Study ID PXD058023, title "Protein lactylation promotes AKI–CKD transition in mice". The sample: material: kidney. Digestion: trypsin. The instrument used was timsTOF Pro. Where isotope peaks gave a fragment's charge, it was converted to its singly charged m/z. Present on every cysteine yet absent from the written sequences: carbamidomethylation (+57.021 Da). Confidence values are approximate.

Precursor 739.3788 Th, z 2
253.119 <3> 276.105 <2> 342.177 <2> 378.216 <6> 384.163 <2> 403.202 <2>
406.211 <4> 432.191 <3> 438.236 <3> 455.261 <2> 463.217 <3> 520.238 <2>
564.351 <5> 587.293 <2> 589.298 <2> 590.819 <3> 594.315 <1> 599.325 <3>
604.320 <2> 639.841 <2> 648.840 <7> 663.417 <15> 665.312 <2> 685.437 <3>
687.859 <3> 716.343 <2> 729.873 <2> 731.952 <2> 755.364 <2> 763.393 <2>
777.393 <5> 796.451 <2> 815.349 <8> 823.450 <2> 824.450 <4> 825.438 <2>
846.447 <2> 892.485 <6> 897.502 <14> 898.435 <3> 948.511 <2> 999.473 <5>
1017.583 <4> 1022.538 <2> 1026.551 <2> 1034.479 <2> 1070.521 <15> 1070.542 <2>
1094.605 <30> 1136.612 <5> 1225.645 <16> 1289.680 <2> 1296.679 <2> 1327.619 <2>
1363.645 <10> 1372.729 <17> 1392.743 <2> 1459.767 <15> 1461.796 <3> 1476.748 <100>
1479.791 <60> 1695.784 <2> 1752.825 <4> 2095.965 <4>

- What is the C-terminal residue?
  Tyrosine (Y).

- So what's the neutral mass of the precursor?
  1476.743 Da [(m/z − 1.00728) × 2].

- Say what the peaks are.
  y2 +AY 253.119 | y3 +M 384.163 | y6 +CGK[hydroxyisobutyryl] 815.349 | b5 564.351 | b6 +V 663.417 | b7 +C 823.450 | b9 +GK[hydroxyisobutyryl] 1094.605 | b10 +M 1225.645 | b11 +A 1296.679 | b11 2+ 648.840 | b10-H2O 2+ 604.320 | b11-H2O 2+ 639.841 | int(GK[hydroxyisobutyryl]M) 403.202 | int(CGK[hydroxyisobutyryl]) 432.191

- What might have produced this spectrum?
  HVTLLVCGK[hydroxyisobutyryl]MAY (0.90)

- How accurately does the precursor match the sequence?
  Theoretical m/z 739.3807; mass error -2.6 ppm.

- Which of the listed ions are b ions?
  b5, b6, b7, b9, b10 and b11.

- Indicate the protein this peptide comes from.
  Na(+)/H(+) exchange regulatory cofactor NHE-RF3 (Pdzk1, Q9JIL4), residues 449 to 460.

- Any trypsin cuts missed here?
  No missed sites.